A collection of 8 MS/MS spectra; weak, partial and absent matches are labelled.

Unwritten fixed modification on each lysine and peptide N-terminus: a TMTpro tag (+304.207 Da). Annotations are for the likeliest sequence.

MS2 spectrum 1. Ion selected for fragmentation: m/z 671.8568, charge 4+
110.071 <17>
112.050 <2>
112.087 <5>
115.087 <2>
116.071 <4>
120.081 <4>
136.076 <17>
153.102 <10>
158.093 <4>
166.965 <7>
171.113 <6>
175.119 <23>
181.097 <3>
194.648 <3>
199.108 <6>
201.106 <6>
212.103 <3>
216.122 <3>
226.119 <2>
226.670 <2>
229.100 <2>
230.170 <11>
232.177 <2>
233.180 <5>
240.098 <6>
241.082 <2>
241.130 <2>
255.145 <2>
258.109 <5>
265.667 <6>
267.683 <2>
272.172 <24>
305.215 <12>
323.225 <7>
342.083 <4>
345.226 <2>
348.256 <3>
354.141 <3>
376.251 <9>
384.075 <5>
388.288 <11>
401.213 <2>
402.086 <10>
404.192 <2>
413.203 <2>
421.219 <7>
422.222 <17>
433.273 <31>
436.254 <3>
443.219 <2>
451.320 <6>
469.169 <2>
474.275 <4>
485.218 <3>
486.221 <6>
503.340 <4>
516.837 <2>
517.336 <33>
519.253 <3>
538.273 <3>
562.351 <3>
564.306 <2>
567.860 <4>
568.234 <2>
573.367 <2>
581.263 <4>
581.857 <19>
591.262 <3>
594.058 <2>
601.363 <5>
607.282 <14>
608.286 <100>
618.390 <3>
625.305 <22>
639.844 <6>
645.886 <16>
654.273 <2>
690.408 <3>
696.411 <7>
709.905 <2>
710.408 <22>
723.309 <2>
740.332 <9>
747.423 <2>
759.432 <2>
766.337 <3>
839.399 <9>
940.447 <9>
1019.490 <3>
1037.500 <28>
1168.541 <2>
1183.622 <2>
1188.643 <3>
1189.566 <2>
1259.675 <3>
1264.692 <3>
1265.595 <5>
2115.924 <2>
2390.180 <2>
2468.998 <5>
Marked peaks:
* 110.071 = H immonium
* 112.087 = R-NH3 immonium
* 158.093 = y1-NH3
* 171.113 = int. PT-CO
* 175.119 = y1
* 181.097 = int. PT-H2O
* 199.108 = int. PT
* 201.106 = int. PM-CO
* 226.119 = int. GPA
* 229.100 = int. PM
* 240.098 = int. EQ-H2O
* 255.145 = y2-NH3
* 258.109 = int. EQ
* 272.172 = y2
* 305.215 = intact tag
* 348.256 = a1
* 354.141 = int. SHE
* 376.251 = b1
* 401.213 = y3
* 413.203 = int. PTVD
* 433.273 = b2
* 469.169 = int. DSHE
* 517.336 = b5(2+)
* 519.253 = y9(2+)
* 538.273 = y4
* 562.351 = int. KE
* 573.367 = a4
* 581.857 = b6(2+)
* 601.363 = b4
* 625.305 = y5
* 645.886 = b7(2+)
* 690.408 = int. KEQ
* 710.408 = b8(2+)
* 723.309 = y6-NH3
* 740.332 = y6
* 839.399 = y7
* 940.447 = y8
* 1019.490 = y9-H2O
* 1037.500 = y9
* 1168.541 = y10
* 1265.595 = y11
Sequence: AGPAKEQEPMPTVDSHEPR
How sure: 99%

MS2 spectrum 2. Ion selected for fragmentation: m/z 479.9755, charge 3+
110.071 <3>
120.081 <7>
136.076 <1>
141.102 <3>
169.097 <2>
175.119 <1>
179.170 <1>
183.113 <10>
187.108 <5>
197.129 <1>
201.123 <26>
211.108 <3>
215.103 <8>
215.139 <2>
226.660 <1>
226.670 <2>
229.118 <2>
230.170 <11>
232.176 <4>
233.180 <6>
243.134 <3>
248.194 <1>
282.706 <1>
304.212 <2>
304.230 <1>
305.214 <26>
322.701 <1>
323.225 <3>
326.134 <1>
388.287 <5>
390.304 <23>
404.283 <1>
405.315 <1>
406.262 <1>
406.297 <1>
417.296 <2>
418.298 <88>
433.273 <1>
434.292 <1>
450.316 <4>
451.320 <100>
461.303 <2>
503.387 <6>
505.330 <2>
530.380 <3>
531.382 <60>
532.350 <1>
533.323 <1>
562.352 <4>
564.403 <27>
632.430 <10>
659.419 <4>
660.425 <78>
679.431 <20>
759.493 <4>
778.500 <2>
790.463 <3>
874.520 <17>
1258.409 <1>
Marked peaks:
* 187.108 = int. VD-CO
* 201.123 = int. EV-CO
* 211.108 = int. EV-H2O
* 215.103 = int. VD
* 215.139 = int. LE-CO
* 229.118 = int. EV
* 243.134 = int. LE
* 282.706 = y2(2+)
* 305.214 = intact tag
* 390.304 = a1
* 418.298 = b1
* 434.292 = y1-NH3
* 451.320 = y1
* 503.387 = a2
* 531.382 = b2
* 564.403 = y2
* 632.430 = a3
* 660.425 = b3
* 679.431 = y3
* 759.493 = b4
* 778.500 = y4
* 874.520 = b5
Sequence: LLEVDLK
How sure: 70%
Close rivals: ILEVDLK (confidence 25%)

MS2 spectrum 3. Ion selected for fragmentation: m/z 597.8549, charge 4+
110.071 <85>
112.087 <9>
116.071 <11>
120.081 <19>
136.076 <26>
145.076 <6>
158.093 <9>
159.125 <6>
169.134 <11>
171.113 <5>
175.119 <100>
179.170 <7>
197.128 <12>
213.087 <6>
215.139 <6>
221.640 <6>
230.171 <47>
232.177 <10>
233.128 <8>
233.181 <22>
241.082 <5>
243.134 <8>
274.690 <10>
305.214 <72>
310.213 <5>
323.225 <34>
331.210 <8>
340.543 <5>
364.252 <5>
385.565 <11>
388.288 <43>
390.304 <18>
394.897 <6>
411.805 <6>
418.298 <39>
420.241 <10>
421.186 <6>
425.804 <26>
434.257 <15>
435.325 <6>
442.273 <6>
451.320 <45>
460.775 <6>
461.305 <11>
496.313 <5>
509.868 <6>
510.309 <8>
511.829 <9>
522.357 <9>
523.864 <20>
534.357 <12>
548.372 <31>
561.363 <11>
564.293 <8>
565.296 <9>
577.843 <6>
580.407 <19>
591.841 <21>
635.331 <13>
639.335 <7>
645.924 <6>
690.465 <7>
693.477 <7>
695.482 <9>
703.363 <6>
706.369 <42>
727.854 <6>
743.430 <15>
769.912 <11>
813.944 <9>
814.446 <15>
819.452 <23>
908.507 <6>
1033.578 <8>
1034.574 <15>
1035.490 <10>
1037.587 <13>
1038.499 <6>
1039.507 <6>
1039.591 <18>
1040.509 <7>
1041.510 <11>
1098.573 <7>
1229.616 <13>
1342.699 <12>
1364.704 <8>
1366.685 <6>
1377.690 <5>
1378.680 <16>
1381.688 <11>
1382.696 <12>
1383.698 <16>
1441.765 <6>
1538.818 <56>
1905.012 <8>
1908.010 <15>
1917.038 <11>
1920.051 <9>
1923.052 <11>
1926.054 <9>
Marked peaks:
* 112.087 = R-NH3 immonium
* 158.093 = y1-NH3
* 175.119 = y1
* 305.214 = intact tag
* 310.213 = int. PVL
* 390.304 = a1
* 418.298 = b1
* 421.186 = y3
* 425.804 = b2(2+)
* 523.864 = b4(2+)
* 580.407 = b5(2+)
* 645.924 = b6(2+)
* 769.912 = y10(2+)
* 1098.573 = y6
* 1229.616 = y7
* 1342.699 = y8
* 1441.765 = y9
* 1538.818 = y10
Sequence: IKPVLMMNKMDR
How sure: 99%

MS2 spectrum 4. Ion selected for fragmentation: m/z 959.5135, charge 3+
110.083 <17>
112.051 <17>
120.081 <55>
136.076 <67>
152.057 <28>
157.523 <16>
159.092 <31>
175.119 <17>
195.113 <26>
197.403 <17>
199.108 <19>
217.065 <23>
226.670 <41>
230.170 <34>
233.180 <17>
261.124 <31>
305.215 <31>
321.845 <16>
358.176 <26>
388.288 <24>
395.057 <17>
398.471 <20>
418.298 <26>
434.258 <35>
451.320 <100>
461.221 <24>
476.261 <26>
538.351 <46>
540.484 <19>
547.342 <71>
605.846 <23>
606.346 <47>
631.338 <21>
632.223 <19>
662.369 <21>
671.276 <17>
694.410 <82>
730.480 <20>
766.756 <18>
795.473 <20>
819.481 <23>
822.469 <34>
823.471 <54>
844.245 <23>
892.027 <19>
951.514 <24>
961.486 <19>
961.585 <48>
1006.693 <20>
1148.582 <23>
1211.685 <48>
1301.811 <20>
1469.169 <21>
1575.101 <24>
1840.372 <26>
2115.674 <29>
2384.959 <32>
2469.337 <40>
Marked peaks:
* 120.081 = F immonium
* 136.076 = Y immonium
* 305.215 = intact tag
* 358.176 = int. PPY
* 434.258 = b1
* 451.320 = y1
* 538.351 = y2
* 547.342 = b2
* 605.846 = y8(2+)
* 694.410 = b3
* 822.469 = b4
* 951.514 = b5
Sequence: ELFQEM[+15.9949]NIELVPPYMIASK
How sure: 85%

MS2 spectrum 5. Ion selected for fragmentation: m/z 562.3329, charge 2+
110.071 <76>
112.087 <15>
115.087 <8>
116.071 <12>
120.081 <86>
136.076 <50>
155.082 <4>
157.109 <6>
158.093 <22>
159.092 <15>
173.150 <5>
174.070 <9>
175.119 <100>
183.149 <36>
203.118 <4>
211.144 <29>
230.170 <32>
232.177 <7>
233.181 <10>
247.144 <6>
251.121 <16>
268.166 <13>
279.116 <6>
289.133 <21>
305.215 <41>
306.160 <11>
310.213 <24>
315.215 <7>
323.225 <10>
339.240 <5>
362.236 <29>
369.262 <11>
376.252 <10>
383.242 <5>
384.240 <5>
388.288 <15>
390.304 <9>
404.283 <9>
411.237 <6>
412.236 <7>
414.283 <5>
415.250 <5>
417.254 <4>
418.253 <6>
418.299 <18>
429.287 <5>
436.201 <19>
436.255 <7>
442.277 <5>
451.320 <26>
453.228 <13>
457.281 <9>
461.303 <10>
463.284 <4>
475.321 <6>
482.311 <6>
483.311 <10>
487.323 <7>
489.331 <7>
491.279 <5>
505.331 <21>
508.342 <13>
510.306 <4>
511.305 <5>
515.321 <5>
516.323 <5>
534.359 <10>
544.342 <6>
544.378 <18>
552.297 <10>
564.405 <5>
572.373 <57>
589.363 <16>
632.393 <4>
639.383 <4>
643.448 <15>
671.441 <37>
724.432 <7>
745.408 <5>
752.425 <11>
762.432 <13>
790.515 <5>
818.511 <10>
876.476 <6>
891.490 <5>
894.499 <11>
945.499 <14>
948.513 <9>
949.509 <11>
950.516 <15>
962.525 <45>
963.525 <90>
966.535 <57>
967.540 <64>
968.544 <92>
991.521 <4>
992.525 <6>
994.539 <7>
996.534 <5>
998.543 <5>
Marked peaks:
* 112.087 = R-NH3 immonium
* 120.081 = F immonium
* 157.109 = y1-H2O
* 158.093 = y1-NH3
* 175.119 = y1
* 289.133 = y2-NH3
* 305.215 = intact tag
* 306.160 = y2
* 310.213 = int. PLV
* 362.236 = b1
* 436.201 = y3-NH3
* 453.228 = y3
* 457.281 = int. PLVF
* 544.378 = a3
* 552.297 = y4
* 572.373 = b3
* 643.448 = a4
* 671.441 = b4
* 745.408 = y6-NH3
* 762.432 = y6
* 790.515 = a5
* 818.511 = b5
Sequence: GPLVFMR
How sure: 99%

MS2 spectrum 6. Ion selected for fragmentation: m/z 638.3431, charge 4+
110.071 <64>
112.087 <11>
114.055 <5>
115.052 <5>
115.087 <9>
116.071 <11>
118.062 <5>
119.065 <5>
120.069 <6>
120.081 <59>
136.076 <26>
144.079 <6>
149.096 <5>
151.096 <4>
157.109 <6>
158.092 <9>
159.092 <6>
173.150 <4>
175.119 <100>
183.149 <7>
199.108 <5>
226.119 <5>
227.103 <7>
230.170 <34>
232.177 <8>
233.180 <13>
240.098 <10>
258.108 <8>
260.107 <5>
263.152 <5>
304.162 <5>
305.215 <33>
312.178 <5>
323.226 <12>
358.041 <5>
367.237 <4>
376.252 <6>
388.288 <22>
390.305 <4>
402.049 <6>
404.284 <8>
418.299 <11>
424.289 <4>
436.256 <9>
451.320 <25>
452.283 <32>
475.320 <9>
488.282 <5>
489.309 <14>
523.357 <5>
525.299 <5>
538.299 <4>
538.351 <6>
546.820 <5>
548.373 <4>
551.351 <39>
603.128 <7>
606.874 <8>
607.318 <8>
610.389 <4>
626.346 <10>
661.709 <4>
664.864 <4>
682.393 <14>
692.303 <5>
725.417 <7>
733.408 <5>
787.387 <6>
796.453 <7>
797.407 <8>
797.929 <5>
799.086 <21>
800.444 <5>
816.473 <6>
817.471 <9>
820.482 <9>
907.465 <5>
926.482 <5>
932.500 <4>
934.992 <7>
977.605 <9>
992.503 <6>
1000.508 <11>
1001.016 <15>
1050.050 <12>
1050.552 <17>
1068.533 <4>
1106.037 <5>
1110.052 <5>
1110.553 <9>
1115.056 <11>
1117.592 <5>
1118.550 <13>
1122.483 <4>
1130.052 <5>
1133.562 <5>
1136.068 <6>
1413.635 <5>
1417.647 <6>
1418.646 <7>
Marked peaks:
* 112.087 = R-NH3 immonium
* 120.081 = F immonium
* 157.109 = y1-H2O
* 158.092 = y1-NH3
* 175.119 = y1
* 304.162 = y2
* 305.215 = intact tag
* 424.289 = a1
* 452.283 = b1
* 488.282 = y4
* 489.309 = y6(2+)
* 523.357 = a2
* 546.820 = y7(2+)
* 551.351 = b2
* 682.393 = b3
* 733.408 = y10-NH3(2+)
* 787.387 = b10(2+)
* 797.929 = y11-NH3(2+)
* 926.482 = y13-NH3(2+)
* 934.992 = y13(2+)
* 977.605 = y6
* 1000.508 = y14(2+)
* 1001.016 = y14(2+) iso1
* 1050.050 = y15(2+)
* 1050.552 = y15(2+) iso1
* 1068.533 = b6
Sequence: FVMQEEFSRDGKALER
How sure: 99%

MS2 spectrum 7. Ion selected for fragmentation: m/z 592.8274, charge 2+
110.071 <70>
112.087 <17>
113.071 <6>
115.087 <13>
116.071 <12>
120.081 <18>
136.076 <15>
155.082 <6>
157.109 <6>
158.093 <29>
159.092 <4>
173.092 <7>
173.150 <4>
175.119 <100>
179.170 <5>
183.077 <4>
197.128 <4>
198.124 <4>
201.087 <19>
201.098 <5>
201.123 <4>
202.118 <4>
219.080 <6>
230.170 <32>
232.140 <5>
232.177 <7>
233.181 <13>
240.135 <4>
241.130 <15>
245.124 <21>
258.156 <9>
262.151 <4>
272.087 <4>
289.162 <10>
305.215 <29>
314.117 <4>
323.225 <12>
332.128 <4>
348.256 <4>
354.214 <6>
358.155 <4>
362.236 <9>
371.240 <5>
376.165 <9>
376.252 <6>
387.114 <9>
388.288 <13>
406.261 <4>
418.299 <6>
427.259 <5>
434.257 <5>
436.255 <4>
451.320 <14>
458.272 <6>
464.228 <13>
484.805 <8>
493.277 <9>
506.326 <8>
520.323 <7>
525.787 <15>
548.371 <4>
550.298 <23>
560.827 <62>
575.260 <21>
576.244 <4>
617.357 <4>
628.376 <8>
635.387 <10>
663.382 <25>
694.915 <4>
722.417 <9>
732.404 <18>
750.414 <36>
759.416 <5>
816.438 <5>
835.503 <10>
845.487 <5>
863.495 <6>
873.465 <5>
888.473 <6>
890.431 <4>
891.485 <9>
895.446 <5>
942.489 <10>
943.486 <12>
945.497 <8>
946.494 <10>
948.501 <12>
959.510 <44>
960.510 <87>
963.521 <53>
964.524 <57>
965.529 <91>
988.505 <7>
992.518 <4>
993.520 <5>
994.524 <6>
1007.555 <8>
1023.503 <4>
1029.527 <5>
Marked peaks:
* 112.087 = R-NH3 immonium
* 157.109 = y1-H2O
* 158.093 = y1-NH3
* 175.119 = y1
* 258.156 = y2-CH4SO
* 305.215 = intact tag
* 362.236 = b1
* 371.240 = y3-CH4SO
* 458.272 = y4-CH4SO
* 493.277 = b2
* 550.298 = b3
* 560.827 = p-CH4SO(2+)
* 628.376 = y6-CH4SO
* 635.387 = a4
* 663.382 = b4
* 722.417 = a5
* 732.404 = b5-H2O
* 750.414 = b5
* 759.416 = y7-CH4SO
* 835.503 = a6
* 845.487 = b6-H2O
* 863.495 = b6
* 992.518 = b7-H2O
Sequence: GMGLSLM[+15.9949]R
How sure: 99%

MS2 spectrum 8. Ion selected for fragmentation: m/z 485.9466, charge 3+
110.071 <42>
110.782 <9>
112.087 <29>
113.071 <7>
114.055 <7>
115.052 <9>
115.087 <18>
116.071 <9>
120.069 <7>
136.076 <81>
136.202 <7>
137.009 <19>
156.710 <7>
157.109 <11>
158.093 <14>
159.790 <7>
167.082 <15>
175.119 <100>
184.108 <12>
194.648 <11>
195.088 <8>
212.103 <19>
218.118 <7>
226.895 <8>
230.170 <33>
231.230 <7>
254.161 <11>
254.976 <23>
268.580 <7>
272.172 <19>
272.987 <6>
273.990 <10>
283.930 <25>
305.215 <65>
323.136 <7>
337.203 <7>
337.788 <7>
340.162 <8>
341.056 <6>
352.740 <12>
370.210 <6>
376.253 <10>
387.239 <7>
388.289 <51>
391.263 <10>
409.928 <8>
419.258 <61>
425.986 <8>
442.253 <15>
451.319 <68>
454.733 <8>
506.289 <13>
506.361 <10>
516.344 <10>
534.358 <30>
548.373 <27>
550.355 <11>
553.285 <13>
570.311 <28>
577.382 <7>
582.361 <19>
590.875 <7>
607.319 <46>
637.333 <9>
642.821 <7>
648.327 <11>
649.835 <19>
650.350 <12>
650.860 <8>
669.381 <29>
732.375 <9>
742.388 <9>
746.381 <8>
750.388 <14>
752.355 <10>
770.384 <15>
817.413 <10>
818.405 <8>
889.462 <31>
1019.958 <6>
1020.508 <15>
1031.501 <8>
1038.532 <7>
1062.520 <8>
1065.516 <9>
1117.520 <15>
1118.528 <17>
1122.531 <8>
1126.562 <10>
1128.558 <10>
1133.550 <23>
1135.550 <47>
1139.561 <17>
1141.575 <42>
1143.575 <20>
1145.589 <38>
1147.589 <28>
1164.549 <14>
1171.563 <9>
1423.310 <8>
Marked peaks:
* 112.087 = R-NH3 immonium
* 305.215 = intact tag
* 352.740 = y3(2+)
* 391.263 = a1
* 419.258 = b1
* 451.319 = y1
* 454.733 = b5(2+)
* 506.289 = b2
* 548.373 = y2
* 637.333 = b3
* 752.355 = b4
Sequence: NSMDRPK
How sure: 90%

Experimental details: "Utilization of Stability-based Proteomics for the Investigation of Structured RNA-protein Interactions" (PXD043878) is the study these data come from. Organism(s): Homo sapiens. Recorded for this sample: strain: LNCaP; material: nuclear lysate. The digestion used trypsin. Fragmentation: HCD; instrument: Orbitrap Exploris 480.